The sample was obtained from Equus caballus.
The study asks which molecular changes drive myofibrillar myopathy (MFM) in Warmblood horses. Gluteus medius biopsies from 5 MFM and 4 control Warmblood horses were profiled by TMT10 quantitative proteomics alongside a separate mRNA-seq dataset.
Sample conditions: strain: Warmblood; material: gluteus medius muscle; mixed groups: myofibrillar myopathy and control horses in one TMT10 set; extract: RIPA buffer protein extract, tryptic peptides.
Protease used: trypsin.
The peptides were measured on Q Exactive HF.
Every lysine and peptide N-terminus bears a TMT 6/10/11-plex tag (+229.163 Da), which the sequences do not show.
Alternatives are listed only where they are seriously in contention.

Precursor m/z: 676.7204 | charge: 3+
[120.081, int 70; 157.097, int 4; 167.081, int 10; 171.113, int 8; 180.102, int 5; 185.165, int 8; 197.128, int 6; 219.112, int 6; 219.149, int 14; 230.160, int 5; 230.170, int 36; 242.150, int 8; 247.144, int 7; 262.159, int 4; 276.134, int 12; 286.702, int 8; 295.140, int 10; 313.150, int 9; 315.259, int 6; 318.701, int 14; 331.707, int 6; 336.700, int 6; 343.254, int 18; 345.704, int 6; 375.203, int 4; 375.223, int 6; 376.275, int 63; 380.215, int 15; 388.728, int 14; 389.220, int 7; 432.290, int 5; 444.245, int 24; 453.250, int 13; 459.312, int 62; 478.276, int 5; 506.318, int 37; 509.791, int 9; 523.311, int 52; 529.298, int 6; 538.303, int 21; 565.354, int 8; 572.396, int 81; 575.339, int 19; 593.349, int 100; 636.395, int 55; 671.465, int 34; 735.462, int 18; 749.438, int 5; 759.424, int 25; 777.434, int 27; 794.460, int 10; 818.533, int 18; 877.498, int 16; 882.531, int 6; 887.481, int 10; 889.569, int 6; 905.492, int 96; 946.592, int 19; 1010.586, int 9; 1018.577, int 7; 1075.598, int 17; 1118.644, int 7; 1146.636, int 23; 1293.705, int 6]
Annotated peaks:
| m/z | ion |
|---|---|
| 593.349 | b_3 |
| 905.492 | b_6 |
| 572.396 | y_3-CH4SO |
| 120.081 | immonium F |
| 376.275 | y_1 |
| 459.312 | y_2-CH4SO |
| 636.395 | y_3 |
| 523.311 | y_2 |
| 506.318 | b_2 |
| 230.170 | intact tag |
| 671.465 | y_4-CH4SO |
| 777.434 | b_5 |
| 759.424 | b_5-H2O |
| 1146.636 | b_9 |
| 946.592 | y_7-CH4SO |
| 575.339 | b_3-H2O |
| 343.254 | b_1 |
| 735.462 | y_4 |
| 818.533 | y_5-CH4SO |
| 1075.598 | b_8 |
| 877.498 | a_6 |
| 318.701 | y_3++ |
| 219.149 | int FV-CO |
| 276.134 | int GAF |
| 887.481 | b_6-H2O |
| 295.140 | int PSQ-H2O |
| 313.150 | int PSQ |
| 1010.586 | y_7 |
| 171.113 | int IG |
| 242.150 | int QI |
| 286.702 | y_3-CH4SO++ |
| 565.354 | a_3 |
| 247.144 | int FV |
| 389.220 | int IGAF |
| 1118.644 | a_9 |
| 1018.577 | b_7 |
| 1293.705 | b_10 |
| 882.531 | y_5 |
| 315.259 | a_1 |
| 219.112 | int AF |
| 889.569 | y_6-CH4SO |
| 230.160 | y_2-CH4SO++ |
| 749.438 | a_5 |
| 375.203 | int GAFV |
| 262.159 | y_2++ |
Proposed peptide: LYSPSQIGAFVLM[+15.9949]K
Confidence: 0.99
Molecular formula: C89[13C]8H156N18[15N]2O24S; Theoretical neutral mass: 2027.1531 Da; Precursor mass error: -6.8 ppm; Measured neutral mass: 2027.139 Da